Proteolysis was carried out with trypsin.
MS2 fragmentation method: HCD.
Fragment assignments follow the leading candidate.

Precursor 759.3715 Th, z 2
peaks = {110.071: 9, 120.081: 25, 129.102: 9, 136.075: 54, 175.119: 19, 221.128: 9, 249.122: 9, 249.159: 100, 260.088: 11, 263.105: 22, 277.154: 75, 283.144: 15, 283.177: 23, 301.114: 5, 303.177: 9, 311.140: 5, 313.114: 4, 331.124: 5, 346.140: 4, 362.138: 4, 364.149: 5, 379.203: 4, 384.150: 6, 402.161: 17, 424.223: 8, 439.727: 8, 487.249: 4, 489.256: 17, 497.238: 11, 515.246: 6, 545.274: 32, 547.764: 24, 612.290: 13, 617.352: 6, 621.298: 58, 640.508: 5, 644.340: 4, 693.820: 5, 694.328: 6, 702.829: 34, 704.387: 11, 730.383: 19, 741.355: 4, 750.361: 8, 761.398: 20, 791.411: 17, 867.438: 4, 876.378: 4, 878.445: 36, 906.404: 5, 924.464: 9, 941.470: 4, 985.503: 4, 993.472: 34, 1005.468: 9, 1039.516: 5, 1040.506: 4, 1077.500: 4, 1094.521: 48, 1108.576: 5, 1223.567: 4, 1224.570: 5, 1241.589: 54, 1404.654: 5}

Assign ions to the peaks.
ion	m/z
y1 +R	175.119
y2 +Q	303.177
y3 +W	489.256
y4 +K	617.352
y5 +S	704.387
y6 +S	791.411
y7 +S	878.445
y7++	439.727
y8 +D	993.472
y8++	497.238
y9 +T	1094.521
y9++	547.764
y10 +F	1241.589
y10++	621.298
y11 +Y	1404.654
y11++	702.829
b2 +IY	277.154
b3 +F	424.223
b9++	515.246
y9-NH3	1077.500
y10-H2O	1223.567
y10-NH3	1224.570
y10-H2O++	612.290
y11-H2O++	693.820
a2	249.159
precursor-H2O++	750.361
FT-CO internal	221.128
FT internal	249.122
YF-CO internal	283.144
YF internal	311.140
FTD-H2O internal	346.140
FTD internal	364.149
imm. F	120.081
imm. Y	136.075

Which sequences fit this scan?
IYFTDSSSKWQR
Estimated confidence: confident, 99%
Could also be: n/a

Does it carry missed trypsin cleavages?
1, on the C-terminal side of K9.

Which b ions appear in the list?
b2, b3 and b9.